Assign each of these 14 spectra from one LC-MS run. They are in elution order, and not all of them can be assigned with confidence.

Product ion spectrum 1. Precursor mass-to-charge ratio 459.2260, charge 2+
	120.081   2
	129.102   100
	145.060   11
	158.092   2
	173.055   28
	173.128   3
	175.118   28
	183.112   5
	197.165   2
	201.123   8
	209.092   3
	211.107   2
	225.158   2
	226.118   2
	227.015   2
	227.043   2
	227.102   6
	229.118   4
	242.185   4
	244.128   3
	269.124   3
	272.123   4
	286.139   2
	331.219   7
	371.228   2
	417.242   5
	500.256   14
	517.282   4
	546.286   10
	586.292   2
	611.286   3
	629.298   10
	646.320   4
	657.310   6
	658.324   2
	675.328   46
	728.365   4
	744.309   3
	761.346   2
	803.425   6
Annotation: 175.118 = y1 +R | 331.219 = y2 +R | 517.282 = y4 +GE | 646.320 = y5 +E | 173.055 = b1 +[Carbamyl]-E | 272.123 = b2 +V | 158.092 = y1-NH3 | 500.256 = y4-NH3 | 629.298 = y5-NH3 | 728.365 = y6-NH3 | 145.060 = a1 | 244.128 = a2 | 286.139 = int(VEG)
Candidate: [Carbamyl]-EVEGERR - high, 90%
Bond coverage: 5 of 6

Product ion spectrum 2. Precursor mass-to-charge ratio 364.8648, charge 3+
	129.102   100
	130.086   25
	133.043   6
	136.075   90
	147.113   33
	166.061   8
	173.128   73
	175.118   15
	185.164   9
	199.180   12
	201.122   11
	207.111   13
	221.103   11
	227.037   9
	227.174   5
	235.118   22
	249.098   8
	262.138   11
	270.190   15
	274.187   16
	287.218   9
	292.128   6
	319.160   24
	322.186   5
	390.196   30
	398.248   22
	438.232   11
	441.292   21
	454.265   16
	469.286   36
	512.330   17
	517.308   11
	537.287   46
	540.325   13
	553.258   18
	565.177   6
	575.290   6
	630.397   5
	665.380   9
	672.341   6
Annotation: 147.113 = y1 +K | 262.138 = y2 +D | 319.160 = y3 +G | 390.196 = y4 +A | 553.258 = y5 +Y | 270.190 = b2 +RL | 398.248 = b3 +Q | 469.286 = b4 +A | 540.325 = b5 +A | 129.102 = y1-H2O | 130.086 = y1-NH3 | 441.292 = a4 | 512.330 = a5 | 292.128 = int(YAG) | 136.075 = immonium Y
Candidate: RLQAAYAGDK - very high, 99%
Bond coverage: 8 of 9 | Cleavage: one end was not made by the enzyme

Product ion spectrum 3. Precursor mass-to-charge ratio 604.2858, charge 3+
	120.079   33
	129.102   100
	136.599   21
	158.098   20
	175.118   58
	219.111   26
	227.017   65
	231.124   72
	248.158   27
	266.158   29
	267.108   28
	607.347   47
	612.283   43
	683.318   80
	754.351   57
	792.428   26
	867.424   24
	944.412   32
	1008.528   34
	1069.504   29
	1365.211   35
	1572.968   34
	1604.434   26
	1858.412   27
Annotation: 175.118 = y1 +R | 612.283 = y4 +H[Carbamidomethyl]QD | 683.318 = y5 +A | 754.351 = y6 +A | 1069.504 = y9 +SDL | 266.158 = b2 +KH | 944.412 = b8 | 120.079 = immonium F
Candidate: KHEAFESDLAAH[Carbamidomethyl]QDR - moderate, 65% or KHEAFESDLAAHQD[Carbamidomethyl]R - very low, 10%
The peaks do not settle the modification site.

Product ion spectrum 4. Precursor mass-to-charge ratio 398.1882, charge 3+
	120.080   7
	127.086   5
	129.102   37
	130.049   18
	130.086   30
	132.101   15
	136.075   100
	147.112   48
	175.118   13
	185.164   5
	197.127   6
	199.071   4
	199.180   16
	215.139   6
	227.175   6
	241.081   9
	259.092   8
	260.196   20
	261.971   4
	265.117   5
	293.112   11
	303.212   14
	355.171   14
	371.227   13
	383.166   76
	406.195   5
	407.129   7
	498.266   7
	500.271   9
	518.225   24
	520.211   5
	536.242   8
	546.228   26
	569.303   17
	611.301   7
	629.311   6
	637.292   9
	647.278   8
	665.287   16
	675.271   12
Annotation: 147.112 = y1 +K | 260.196 = y2 +I | 371.227 = y3 +E[Dehydrated] | 500.271 = y4 +E | 629.311 = y5 +E | 355.171 = y8^3+ +DRY | 129.102 = y1-H2O | 130.086 = y1-NH3 | 611.301 = y5-H2O | 383.166 = b3-H2O | 546.228 = b4-H2O | 675.271 = b5-H2O | 241.081 = int(EE[Dehydrated]) | 259.092 = int(EE) | 265.117 = int(YE-CO) | 293.112 = int(YE) | 136.075 = immonium Y
Candidate: EDRYEEE[Dehydrated]IK - very low, 35% or EDRYE[Dehydrated]EEIK - very low, 25% or EDRYEE[Dehydrated]EIK - very low, 25%
The peaks do not settle the modification site.

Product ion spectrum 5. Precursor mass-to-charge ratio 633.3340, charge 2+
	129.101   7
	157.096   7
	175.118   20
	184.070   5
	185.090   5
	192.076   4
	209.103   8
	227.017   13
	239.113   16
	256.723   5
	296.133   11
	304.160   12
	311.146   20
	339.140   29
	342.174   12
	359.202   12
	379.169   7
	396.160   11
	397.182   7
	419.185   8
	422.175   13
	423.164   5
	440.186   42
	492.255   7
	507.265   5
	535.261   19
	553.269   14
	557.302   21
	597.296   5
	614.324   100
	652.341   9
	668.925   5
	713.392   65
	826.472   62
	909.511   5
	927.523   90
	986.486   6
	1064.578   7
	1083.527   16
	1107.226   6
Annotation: 175.118 = y1 +R | 359.202 = y3 +PS | 557.302 = y5 +PT | 614.324 = y6 +G | 713.392 = y7 +V | 826.472 = y8 +L | 927.523 = y9 +T | 1064.578 = y10 +H | 339.140 = b3 +[Carbamyl]-SAH | 440.186 = b4 +T | 553.269 = b5 +L | 652.341 = b6 +V | 342.174 = y3-NH3 | 597.296 = y6-NH3 | 909.511 = y9-H2O | 184.070 = b2-H2O | 422.175 = b4-H2O | 535.261 = b5-H2O | 311.146 = a3 | 129.101 = int(VG-CO) | 157.096 = int(VG) | 185.090 = int(PS) | 209.103 = int(AH) | 239.113 = int(HT)
Candidate: [Carbamyl]-SAHTLVGPTPSR - high, 90%
Bond coverage: 8 of 11

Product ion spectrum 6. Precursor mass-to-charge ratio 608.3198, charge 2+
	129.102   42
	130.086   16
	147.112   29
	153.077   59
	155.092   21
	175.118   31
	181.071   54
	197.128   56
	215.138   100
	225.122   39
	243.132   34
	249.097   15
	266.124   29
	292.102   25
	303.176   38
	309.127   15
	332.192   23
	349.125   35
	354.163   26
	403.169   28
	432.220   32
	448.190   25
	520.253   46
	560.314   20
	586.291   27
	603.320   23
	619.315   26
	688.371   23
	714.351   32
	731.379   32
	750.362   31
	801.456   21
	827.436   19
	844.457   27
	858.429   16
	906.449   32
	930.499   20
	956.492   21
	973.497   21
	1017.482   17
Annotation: 175.118 = y1 +R | 303.176 = y2 +Q | 432.220 = y3 +E | 603.320 = y4 +K[Carbamyl] | 731.379 = y5 +Q | 844.457 = y6 +L | 973.497 = y7 +E | 243.132 = b2 +EL | 586.291 = y4-NH3 | 714.351 = y5-NH3 | 827.436 = y6-NH3 | 225.122 = b2-H2O | 354.163 = b3-H2O | 215.138 = a2
Candidate: ELELQK[Carbamyl]EQR - high, 90%
Bond coverage: 7 of 8

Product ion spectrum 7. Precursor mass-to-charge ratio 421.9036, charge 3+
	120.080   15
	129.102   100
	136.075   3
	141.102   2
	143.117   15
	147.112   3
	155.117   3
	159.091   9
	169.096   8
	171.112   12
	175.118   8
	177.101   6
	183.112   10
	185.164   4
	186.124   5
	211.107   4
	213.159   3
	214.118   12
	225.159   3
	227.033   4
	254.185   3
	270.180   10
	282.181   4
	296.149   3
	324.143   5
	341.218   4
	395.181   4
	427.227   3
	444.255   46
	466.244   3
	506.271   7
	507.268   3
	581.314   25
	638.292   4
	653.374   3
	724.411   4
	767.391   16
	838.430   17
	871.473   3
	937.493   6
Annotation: 175.118 = y1 +R | 444.255 = y4 +PTA | 581.314 = y5 +H | 767.391 = y6 +W | 838.430 = y7 +A | 937.493 = y8 +V | 214.118 = b2 +[Carbamidomethyl]-VG | 427.227 = y4-NH3 | 129.102 = a1 | 186.124 = a2 | 143.117 = int(GI-CO) | 171.112 = int(GI) | 185.164 = int(IV-CO) | 213.159 = int(IV) | 270.180 = int(GIV) | 296.149 = int(WH-CO) | 324.143 = int(WH) | 341.218 = int(GIVA) | 395.181 = int(AWH) | 159.091 = immonium W
Candidate: [Carbamidomethyl]-VGIVAWHPTAR - moderate, 70%

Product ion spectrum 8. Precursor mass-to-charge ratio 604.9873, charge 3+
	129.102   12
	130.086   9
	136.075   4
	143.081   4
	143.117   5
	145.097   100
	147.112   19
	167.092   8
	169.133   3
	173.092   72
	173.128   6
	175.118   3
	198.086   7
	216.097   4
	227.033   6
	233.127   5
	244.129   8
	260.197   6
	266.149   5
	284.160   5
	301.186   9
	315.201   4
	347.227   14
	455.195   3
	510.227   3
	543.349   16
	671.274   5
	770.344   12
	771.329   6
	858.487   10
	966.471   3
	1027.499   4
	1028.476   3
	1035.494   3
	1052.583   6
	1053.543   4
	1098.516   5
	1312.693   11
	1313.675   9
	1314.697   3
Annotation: 147.112 = y1 +K | 260.197 = y2 +L | 347.227 = y3 +S | 543.349 = y5 +PV | 858.487 = y8 +SEV | 1052.583 = y9 +H[Carbamidomethyl] | 1312.693 = y11 +PY | 173.092 = b2 +TA | 244.129 = b3 +A | 129.102 = y1-H2O | 130.086 = y1-NH3 | 145.097 = a2 | 143.081 = int(AA) | 198.086 = int(ASG-H2O) | 216.097 = int(ASG) | 266.149 = int(PVS-H2O) | 284.160 = int(PVS) | 510.227 = int(H[Carbamidomethyl]SEV) | 671.274 = int(PYH[Carbamidomethyl]SE) | 770.344 = int(PYH[Carbamidomethyl]SEV) | 136.075 = immonium Y
Candidate: TAASGIPYH[Carbamidomethyl]SEVPVSLK - moderate, 75%

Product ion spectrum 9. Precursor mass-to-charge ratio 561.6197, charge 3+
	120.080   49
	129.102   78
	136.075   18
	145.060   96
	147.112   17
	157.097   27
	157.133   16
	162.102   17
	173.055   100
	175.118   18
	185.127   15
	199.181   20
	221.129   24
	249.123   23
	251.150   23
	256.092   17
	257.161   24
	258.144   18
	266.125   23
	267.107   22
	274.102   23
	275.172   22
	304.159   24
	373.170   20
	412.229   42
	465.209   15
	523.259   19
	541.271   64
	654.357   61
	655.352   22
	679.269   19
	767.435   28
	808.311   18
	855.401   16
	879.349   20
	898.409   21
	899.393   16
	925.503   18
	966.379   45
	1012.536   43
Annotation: 147.112 = y1 +K | 275.172 = y2 +Q | 412.229 = y3 +H | 541.271 = y4 +E | 654.357 = y5 +I | 767.435 = y6 +L | 925.503 = y8 +SA | 1012.536 = y9 +S | 173.055 = b1 +[Carbamyl]-E | 274.102 = b2 +T | 129.102 = y1-H2O | 257.161 = y2-H2O | 258.144 = y2-NH3 | 523.259 = y4-H2O | 256.092 = b2-H2O | 898.409 = b8-H2O | 145.060 = a1 | 157.133 = int(AL-CO) | 185.127 = int(AL) | 221.129 = int(TF-CO) | 249.123 = int(TF) | 251.150 = int(LH) | 266.125 = int(HQ) | 267.107 = int(EH) | 120.080 = immonium F
Candidate: [Carbamyl]-ETFLHSSALIEHQK - high, 90%
Bond coverage: 10 of 13

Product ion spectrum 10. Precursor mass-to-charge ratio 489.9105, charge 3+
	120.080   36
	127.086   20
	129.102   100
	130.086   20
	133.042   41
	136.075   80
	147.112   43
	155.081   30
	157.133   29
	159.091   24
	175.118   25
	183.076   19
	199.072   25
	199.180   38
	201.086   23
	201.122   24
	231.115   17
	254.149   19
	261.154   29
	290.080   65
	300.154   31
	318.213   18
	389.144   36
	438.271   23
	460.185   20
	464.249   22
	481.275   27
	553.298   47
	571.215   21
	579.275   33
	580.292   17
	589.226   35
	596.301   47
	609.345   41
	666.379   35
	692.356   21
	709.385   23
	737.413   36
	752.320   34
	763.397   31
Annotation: 147.112 = y1 +K | 318.213 = y2 +K[Carbamyl] | 481.275 = y3 +Y | 596.301 = y4 +D | 709.385 = y5 +L | 201.086 = b2 +EA | 300.154 = b3 +V | 460.185 = b4 +C[Carbamidomethyl] | 589.226 = b5 +E | 129.102 = y1-H2O | 130.086 = y1-NH3 | 464.249 = y3-NH3 | 579.275 = y4-NH3 | 692.356 = y5-NH3 | 763.397 = y6-NH3 | 183.076 = b2-H2O | 571.215 = b5-H2O | 133.042 = immonium C(cam) | 136.075 = immonium Y
Candidate: EAVC[Carbamidomethyl]EVALDYK[Carbamyl]K - high, 90%
Bond coverage: 9 of 11

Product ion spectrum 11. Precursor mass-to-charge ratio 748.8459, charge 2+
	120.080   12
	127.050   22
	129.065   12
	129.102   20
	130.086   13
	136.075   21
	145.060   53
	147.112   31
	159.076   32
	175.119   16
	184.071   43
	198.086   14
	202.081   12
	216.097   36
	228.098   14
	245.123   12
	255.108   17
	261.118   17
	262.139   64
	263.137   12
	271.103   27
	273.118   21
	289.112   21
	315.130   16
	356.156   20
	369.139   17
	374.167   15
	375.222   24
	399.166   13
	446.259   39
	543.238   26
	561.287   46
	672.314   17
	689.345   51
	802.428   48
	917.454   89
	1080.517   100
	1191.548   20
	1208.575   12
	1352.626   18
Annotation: 147.112 = y1 +K | 262.139 = y2 +D | 375.222 = y3 +I | 446.259 = y4 +A | 561.287 = y5 +D | 689.345 = y6 +Q | 802.428 = y7 +I | 917.454 = y8 +D | 1080.517 = y9 +Y | 1208.575 = y10 +Q | 1352.626 = y12 +GS | 145.060 = b1 +[Carbamyl]-T | 202.081 = b2 +G | 289.112 = b3 +S | 129.102 = y1-H2O | 130.086 = y1-NH3 | 672.314 = y6-NH3 | 1191.548 = y10-NH3 | 184.071 = b2-H2O | 271.103 = b3-H2O | 261.118 = a3 | 198.086 = int(SQ-H2O) | 216.097 = int(SQ) | 255.108 = int(GSQ-H2O) | 273.118 = int(GSQ) | 315.130 = int(QDA) | 136.075 = immonium Y
Candidate: [Carbamyl]-TGSQYDIQDAIDK - high, 90%
Bond coverage: 12 of 12

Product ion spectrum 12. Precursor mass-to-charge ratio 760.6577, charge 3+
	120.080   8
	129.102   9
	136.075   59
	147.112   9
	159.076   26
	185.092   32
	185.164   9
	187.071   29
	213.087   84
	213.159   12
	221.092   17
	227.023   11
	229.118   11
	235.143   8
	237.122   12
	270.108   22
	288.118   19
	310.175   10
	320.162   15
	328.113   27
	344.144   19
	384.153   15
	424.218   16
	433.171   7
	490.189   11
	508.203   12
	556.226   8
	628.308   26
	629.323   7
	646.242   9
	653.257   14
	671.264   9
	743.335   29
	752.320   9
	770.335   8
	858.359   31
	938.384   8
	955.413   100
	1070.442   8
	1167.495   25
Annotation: 147.112 = y1 +K | 310.175 = y2 +Y | 424.218 = y3 +N | 628.308 = y5 +GF | 743.335 = y6 +D | 858.359 = y7 +D | 955.413 = y8 +P | 1070.442 = y9 +D | 1167.495 = y10 +P | 187.071 = b2 +N[Deamidated]A | 288.118 = b3 +T | 508.203 = b5 +YG | 671.264 = b6 +Y | 770.335 = b7 +V | 129.102 = y1-H2O | 938.384 = y8-NH3 | 270.108 = b3-H2O | 433.171 = b4-H2O | 490.189 = b5-H2O | 653.257 = b6-H2O | 752.320 = b7-H2O | 159.076 = a2 | 185.092 = int(DP-CO) | 185.164 = int(VL-CO) | 213.087 = int(DP) | 213.159 = int(VL) | 221.092 = int(YG) | 229.118 = int(LD) | 320.162 = int(GYV) | 328.113 = int(DDP) | 344.144 = int(LDD) | 384.153 = int(YGY) | 646.242 = int(PDDGFN) | 120.080 = immonium F | 136.075 = immonium Y
Candidate: N[Deamidated]ATYGYVLDDPDPDDGFNYK - very high, 99%
Bond coverage: 14 of 19

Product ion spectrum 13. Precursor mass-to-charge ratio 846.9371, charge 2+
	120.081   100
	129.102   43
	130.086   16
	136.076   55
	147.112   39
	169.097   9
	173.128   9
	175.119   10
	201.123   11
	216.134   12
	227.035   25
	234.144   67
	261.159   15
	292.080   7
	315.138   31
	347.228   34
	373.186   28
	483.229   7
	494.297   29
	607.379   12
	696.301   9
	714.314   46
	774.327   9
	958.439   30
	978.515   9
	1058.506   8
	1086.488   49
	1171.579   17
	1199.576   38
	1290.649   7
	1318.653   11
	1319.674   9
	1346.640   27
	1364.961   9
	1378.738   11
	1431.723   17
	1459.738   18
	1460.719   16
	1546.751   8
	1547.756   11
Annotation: 147.112 = y1 +K | 234.144 = y2 +S | 347.228 = y3 +L | 494.297 = y4 +F | 607.379 = y5 +L | 1378.738 = y13 | 315.138 = b2 +[Carbamyl]-DR | 483.229 = b4 +PA | 714.314 = b7 +SGS | 958.439 = b9 +PF | 1086.488 = b10 +Q | 1199.576 = b11 +L | 1346.640 = b12 +F | 1459.738 = b13 +L | 1546.751 = b14 +S | 129.102 = y1-H2O | 130.086 = y1-NH3 | 216.134 = y2-H2O | 696.301 = b7-H2O | 1171.579 = a11 | 1318.653 = a12 | 169.097 = int(PA) | 173.128 = int(LS-CO) | 201.123 = int(LS) | 261.159 = int(LF) | 373.186 = int(PFQ) | 120.081 = immonium F | 1547.756 = b14 iso1
Candidate: [Carbamyl]-DRPASGSPFQLFLSK - low, 60%

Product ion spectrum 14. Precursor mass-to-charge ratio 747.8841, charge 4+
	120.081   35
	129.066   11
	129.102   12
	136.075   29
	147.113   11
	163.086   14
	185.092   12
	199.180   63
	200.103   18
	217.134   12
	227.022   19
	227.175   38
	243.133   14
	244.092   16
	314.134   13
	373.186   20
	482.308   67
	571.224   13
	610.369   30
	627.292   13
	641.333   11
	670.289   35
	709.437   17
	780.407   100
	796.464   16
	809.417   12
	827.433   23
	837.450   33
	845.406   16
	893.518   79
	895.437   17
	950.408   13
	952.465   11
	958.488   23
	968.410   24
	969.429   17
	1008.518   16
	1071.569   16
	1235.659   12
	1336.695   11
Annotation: 482.308 = y4 | 610.369 = y5 +Q | 709.437 = y6 +V | 796.464 = y7 +S | 893.518 = y8 +P | 571.224 = b5 | 670.289 = b6 +V | 968.410 = b9 +PNS | 950.408 = b9-H2O | 163.086 = a1 | 244.092 = int(GGE) | 373.186 = int(PFQ) | 120.081 = immonium F
Candidate: [Carbamyl]-FGGEHVPNSPFQVTALAGDQPSVQPPLR - very low, 35%

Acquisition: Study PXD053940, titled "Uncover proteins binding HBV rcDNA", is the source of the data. The sample was sourced from Homo sapiens. Experimental condition: strain: HepG2-NTCP-K7; material: cell extract; time: 5 min; extract: streptavidin bead pull-down, urea elution. Enzymatic digestion was performed using trypsin. Setup: Orbitrap Exploris 480, HCD.